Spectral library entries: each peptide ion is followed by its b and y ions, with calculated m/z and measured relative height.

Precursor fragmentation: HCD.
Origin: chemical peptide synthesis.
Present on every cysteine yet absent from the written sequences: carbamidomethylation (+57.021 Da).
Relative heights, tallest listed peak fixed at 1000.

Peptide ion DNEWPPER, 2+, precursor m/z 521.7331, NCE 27
	175.119/40 = y1
	230.077/220 = b2
	249.637/60 = y4^2
	342.677/10 = y5^2
	359.120/340 = b3
	401.214/70 = y3
	498.267/1000 = y4
	545.199/40 = b4
	684.346/250 = y5
	813.389/80 = y6

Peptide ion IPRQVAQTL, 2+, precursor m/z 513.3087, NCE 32
	132.102/320 = y1
	211.144/20 = b2
	233.150/760 = y2
	248.156/20 = b4^2
	297.690/80 = b5^2
	333.208/100 = b6^2
	361.208/40 = y3
	367.245/70 = b3
	397.238/120 = b7^2
	447.761/150 = b8^2
	456.767/30 = y8^2
	495.304/130 = b4
	594.372/370 = b5
	665.409/930 = b6
	793.468/1000 = b7
	815.473/60 = y7
	894.516/180 = b8
	912.526/300 = y8

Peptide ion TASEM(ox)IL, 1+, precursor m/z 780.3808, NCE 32
	173.092/325 = b2
	245.186/162 = y2
	260.124/275 = b3
	389.167/575 = b4
	392.221/675 = y3
	536.202/1000 = b5
	649.286/238 = b6

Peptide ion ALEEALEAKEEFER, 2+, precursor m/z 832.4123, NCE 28
	175.119/190 = y1
	185.128/430 = b2
	314.171/260 = b3
	443.214/290 = b4
	451.230/130 = y3
	454.727/20 = y7^2
	514.251/370 = b5
	519.249/20 = y8^2
	575.791/110 = y9^2
	580.273/150 = y4
	611.309/330 = y10^2
	627.335/150 = b6
	675.830/330 = y11^2
	709.315/360 = y5
	740.352/630 = y12^2
	756.377/100 = b7
	796.894/150 = y13^2
	827.415/70 = b8
	837.410/520 = y6
	908.447/860 = y7
	1037.490/1000 = y8
	1084.552/80 = b10
	1150.574/710 = y9
	1213.595/30 = b11
	1221.611/450 = y10
	1350.654/320 = y11
	1479.696/250 = y12
	1489.706/30 = b13

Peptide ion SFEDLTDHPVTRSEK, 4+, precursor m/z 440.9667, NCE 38
	147.113/50 = y1
	235.108/70 = b2
	363.187/20 = y3
	408.732/160 = y7^2
	477.262/140 = y8^2
	519.289/30 = y4
	534.775/10 = y9^2
	585.299/90 = y10^2
	620.336/160 = y5
	641.841/20 = y11^2
	699.355/20 = y12^2
	719.405/150 = y6
	816.457/1000 = y7
	953.516/50 = y8
	1068.543/20 = y9

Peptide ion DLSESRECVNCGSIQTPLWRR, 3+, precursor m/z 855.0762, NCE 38
	175.119/1000 = y1
	229.118/320 = b2
	259.153/50 = y3^2
	316.150/60 = b3
	331.220/50 = y2
	364.222/210 = y5^2
	414.746/40 = y6^2
	478.775/90 = y7^2
	517.299/50 = y3
	607.344/70 = y10^2
	687.359/70 = y11^2
	688.326/70 = b6
	727.436/160 = y5
	744.380/100 = y12^2
	828.484/90 = y6
	873.930/110 = y14^2
	938.451/60 = y15^2
	956.542/80 = y7
	977.399/120 = b8
	1076.468/120 = b9
	1190.511/100 = b10

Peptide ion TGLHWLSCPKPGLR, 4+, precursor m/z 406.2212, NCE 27
	159.076/40 = b2
	175.119/50 = y1
	221.642/60 = y4^2
	334.216/70 = y6^2
	345.224/40 = y3
	409.219/40 = b4
	414.231/80 = y7^2
	442.277/620 = y4
	450.908/690 = y11^3
	457.747/220 = y8^2
	488.603/130 = y12^3
	507.610/1000 = y13^3
	514.289/260 = y9^2
	570.372/30 = y5
	595.299/20 = b5
	607.329/610 = y10^2
	667.425/200 = y6
	675.859/90 = y11^2
	795.415/10 = b7
	827.456/20 = y7
	914.488/50 = y8
	1027.572/20 = y9

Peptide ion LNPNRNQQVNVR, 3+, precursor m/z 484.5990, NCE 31
	175.119/30 = y1
	228.134/70 = b2
	388.230/40 = y3
	487.299/40 = y4
	507.284/30 = y8^2
	564.305/60 = y9^2
	612.831/1000 = y10^2
	615.357/30 = y5
	669.853/90 = y11^2
	857.459/20 = y7

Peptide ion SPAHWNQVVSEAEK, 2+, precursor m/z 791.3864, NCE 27
	147.113/140 = y1
	185.092/70 = b2
	256.129/40 = b3
	276.155/120 = y2
	347.193/180 = y3
	393.188/330 = b4
	411.188/30 = b7^2
	460.722/50 = b8^2
	476.235/70 = y4
	510.257/40 = b9^2
	553.773/20 = b10^2
	563.267/320 = y5
	579.267/200 = b5
	595.296/20 = y10^2
	618.294/40 = b11^2
	653.812/40 = b12^2
	662.336/170 = y6
	663.826/1000 = y11^2
	693.310/60 = b6
	699.344/390 = y12^2
	718.334/30 = b13^2
	747.870/200 = y13^2
	761.404/100 = y7
	821.369/90 = b7
	889.463/90 = y8
	920.437/160 = b8
	1003.505/360 = y9
	1019.506/240 = b9
	1106.538/40 = b10
	1189.585/520 = y10
	1235.580/90 = b11
	1306.617/100 = b12
	1326.644/110 = y11
	1397.681/80 = y12
	1435.660/120 = b13

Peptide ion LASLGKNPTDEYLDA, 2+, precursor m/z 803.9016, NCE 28
	185.128/1000 = b2
	205.082/840 = y2
	272.160/850 = b3
	318.166/540 = y3
	385.245/160 = b4
	441.756/30 = b9^2
	442.266/90 = b5
	481.229/140 = y4
	499.269/180 = b10^2
	563.791/830 = b11^2
	570.361/180 = b6
	610.272/30 = y5
	645.322/370 = b12^2
	668.325/10 = y12^2
	684.404/400 = b7
	701.864/80 = b13^2
	711.841/10 = y13^2
	725.299/20 = y6
	759.378/90 = b14^2
	781.457/20 = b8
	882.504/100 = b9
	923.399/120 = y8
	997.531/140 = b10
	1037.442/30 = y9
	1126.574/600 = b11
	1165.537/30 = y10
	1222.559/150 = y11
	1289.637/300 = b12
	1335.643/20 = y12